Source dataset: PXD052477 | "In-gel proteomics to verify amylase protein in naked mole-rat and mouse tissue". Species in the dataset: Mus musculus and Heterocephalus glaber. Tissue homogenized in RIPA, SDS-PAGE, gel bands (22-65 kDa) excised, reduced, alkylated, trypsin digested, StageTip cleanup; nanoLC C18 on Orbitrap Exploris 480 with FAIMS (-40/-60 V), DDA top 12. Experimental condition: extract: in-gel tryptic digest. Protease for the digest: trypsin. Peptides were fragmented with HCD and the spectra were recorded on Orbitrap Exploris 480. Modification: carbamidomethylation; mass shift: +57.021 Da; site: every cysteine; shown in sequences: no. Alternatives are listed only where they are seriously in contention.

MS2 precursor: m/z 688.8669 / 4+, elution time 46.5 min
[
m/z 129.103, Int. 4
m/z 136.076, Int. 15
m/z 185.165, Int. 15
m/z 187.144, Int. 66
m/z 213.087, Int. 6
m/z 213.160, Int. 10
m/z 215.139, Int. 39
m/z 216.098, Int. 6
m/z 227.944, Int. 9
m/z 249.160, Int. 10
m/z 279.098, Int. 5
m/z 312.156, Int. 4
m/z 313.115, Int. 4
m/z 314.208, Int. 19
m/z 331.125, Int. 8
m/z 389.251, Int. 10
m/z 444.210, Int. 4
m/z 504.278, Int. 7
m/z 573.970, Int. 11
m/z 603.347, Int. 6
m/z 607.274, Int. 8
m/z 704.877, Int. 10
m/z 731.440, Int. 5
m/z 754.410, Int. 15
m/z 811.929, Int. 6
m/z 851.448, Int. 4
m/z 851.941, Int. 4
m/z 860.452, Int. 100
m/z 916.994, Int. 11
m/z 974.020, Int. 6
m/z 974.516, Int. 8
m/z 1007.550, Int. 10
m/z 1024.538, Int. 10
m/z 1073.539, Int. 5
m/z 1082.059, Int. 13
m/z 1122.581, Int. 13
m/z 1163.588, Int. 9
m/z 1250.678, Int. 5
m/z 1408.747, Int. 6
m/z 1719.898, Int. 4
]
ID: TIVLYDTNLPDVSAKDFEKVDLTR
Assignment confidence: near certain, 99%
Mods: none
Theoretical neutral mass: 2751.4331 Da
Intensity explained: 94%
Bond coverage: 18 of 23
Precursor neutral mass: 2751.438 Da
Residues whose order the peaks leave open: T1-I2, S13-A14, F17-E18, L22-R24
Peak identities: 136.076 -> immonium Y, 185.165 -> internal IV-28, 187.144 -> a2, 213.087 -> internal PD, 213.160 -> internal IV, 215.139 -> b2, 216.098 -> internal TN, 279.098 -> internal YD, 312.156 -> internal PDV, 313.115 -> internal DTN-18, 314.208 -> b3, 331.125 -> internal DTN, 389.251 -> y3, 444.210 -> internal DTNL, 504.278 -> y4, 573.970 -> y15^3, 603.347 -> y5, 704.877 -> y12^2, 731.440 -> y6, 754.410 -> y13^2, 811.929 -> y14^2, 851.448 -> y15-18^2, 851.941 -> y15-17^2, 860.452 -> y15^2, 916.994 -> y16^2, 974.020 -> y17^2, 974.516 -> y17^2 isotope, 1007.550 -> y8, 1024.538 -> y18^2, 1073.539 -> y19-17^2, 1082.059 -> y19^2, 1122.581 -> y9, 1163.588 -> y20^2, 1250.678 -> y10, 1408.747 -> y12, 1719.898 -> y15